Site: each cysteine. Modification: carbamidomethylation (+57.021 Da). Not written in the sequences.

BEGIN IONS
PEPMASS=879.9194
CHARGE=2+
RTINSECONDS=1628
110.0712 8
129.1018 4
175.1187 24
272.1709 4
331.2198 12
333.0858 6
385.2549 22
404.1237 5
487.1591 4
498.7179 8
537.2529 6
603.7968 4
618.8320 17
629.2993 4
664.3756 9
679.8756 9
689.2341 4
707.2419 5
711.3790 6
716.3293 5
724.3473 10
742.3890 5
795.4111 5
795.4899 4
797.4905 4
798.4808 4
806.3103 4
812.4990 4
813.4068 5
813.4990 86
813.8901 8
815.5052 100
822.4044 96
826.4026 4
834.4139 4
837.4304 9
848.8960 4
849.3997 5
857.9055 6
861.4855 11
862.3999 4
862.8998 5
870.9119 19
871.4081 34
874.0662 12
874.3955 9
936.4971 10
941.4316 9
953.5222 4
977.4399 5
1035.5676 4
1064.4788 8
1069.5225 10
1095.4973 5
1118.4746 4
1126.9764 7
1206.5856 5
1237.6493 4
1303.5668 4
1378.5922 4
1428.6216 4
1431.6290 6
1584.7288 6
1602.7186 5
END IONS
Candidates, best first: {"DCGATW(+15.99)VVLGHSERR": 0.75, "something unlisted": 0.25}
Measured neutral mass: 1757.824 Da
Interpreted peaks: 822.4044 y14++; 871.4081 p-NH3++; 175.1187 y1; 870.9119 p-H2O++; 618.8320 y10-H2O++; 331.2198 y2; 936.4971 y8-NH3; 724.3473 y6-NH3; 837.4304 y7-NH3; 813.8901 y14-NH3++; 110.0712 Imm-H; 333.0858 b3; 1584.7288 b14; 404.1237 b4; 813.4068 y14-H2O++; 707.2419 b6; 742.3890 y13++; 953.5222 y8; 806.3103 b7; 1035.5676 y9-NH3; 1428.6216 b13; 487.1591 b5-H2O; 689.2341 b6-H2O; 1237.6493 y10-NH3

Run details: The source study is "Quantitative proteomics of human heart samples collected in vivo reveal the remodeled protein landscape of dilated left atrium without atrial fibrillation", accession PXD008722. Organism(s): Homo sapiens. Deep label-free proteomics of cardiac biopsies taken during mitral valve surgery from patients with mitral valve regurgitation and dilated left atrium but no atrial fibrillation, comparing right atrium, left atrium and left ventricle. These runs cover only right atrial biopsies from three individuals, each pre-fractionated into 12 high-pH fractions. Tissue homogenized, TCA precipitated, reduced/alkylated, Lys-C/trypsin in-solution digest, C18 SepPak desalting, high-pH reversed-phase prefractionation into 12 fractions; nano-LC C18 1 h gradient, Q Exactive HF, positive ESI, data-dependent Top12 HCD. Conditions of this sample: material: right atrium biopsy; clinical group: mitral valve regurgitation; fraction: 2. Digestion enzyme: trypsin. Tandem mass spectra were obtained by HCD.